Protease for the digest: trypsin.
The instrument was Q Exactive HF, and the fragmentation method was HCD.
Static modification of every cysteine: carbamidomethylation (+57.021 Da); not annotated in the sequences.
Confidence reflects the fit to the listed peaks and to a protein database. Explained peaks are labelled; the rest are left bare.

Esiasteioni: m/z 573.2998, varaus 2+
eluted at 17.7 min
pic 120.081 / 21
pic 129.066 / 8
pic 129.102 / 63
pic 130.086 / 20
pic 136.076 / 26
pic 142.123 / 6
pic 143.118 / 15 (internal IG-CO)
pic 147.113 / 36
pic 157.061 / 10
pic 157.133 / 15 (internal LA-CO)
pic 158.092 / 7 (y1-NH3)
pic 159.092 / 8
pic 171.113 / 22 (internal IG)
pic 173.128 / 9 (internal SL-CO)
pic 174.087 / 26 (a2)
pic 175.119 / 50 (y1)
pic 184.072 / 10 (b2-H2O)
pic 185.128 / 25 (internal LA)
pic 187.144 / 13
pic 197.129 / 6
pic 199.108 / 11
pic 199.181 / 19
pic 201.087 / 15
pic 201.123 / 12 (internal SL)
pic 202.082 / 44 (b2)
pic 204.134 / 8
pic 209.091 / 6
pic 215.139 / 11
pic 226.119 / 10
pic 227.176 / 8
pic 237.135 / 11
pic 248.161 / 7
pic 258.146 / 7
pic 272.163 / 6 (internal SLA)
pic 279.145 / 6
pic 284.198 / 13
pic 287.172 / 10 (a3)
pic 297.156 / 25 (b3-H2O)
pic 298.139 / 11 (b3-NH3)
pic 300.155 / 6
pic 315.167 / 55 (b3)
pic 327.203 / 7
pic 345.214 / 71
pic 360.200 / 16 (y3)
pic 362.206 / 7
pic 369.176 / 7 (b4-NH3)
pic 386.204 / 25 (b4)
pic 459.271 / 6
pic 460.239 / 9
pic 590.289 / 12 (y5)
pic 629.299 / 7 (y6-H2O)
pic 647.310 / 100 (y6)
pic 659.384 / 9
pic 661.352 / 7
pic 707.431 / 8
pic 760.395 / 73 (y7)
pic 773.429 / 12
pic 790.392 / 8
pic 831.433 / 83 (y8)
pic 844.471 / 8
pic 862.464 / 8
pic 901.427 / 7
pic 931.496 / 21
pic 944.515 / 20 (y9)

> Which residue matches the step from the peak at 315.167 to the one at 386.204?
A residue mass of 71.037, that of alanine (A), matches the observed gap of 71.037.

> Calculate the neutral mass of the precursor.
The m/z less the proton mass (1.00728), all multiplied by 2, is 1144.585 Da.

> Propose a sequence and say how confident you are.
NSLAIGTEGQR
Estimated probability: 0.99

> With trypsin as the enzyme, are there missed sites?
No.

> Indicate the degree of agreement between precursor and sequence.
Expected m/z 573.2991; deviation +1.2 ppm.